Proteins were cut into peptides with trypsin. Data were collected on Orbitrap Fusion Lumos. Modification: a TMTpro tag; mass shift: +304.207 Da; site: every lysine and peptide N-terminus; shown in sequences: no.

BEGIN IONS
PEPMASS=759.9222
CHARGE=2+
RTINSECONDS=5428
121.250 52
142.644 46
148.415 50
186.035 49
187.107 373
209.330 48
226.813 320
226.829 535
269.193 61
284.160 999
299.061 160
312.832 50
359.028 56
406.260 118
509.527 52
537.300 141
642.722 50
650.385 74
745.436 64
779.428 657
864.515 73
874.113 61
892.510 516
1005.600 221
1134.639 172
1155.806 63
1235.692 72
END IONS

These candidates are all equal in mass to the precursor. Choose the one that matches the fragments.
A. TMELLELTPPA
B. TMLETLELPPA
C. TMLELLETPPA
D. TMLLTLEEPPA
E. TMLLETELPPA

(C)
Matched b and y ions stand at 8 for A, 7 for B, 10 for C, 7 for D and 7 for E.

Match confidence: 0.99
Explained peaks: 187.11 = y2, 284.16 = y3, 406.26 = b1, 537.30 = b2, 650.39 = b3, 779.43 = b4, 892.51 = b5, 1005.60 = b6, 1134.64 = b7, 1235.69 = b8, 864.52 = a5